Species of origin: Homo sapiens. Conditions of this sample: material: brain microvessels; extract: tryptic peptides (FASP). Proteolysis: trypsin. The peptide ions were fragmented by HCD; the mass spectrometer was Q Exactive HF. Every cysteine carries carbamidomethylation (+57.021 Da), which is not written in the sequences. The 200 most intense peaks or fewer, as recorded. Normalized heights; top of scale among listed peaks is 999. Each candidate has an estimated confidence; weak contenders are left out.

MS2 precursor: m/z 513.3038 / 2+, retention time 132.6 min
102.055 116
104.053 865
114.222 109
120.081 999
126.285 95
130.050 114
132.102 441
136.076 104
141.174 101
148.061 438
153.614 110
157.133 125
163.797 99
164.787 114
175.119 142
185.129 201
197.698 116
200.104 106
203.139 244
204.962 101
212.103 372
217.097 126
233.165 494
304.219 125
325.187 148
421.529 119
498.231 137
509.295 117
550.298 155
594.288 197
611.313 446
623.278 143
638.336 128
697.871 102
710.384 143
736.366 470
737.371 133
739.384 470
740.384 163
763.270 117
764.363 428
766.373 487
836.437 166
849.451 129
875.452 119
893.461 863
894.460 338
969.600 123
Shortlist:
* QASPNIVIAL | 98%
Precursor error: +1.3 ppm
Intensity explained: 16%
Bond coverage: 6 of 9
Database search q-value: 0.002
Explained peaks:
mz,ion
611.313,b(6)
132.102,y(1)
203.139,y(2)
185.129,y(2)-H2O
594.288,b(6)-NH3
710.384,b(7)
498.231,b(5)
200.104,b(2)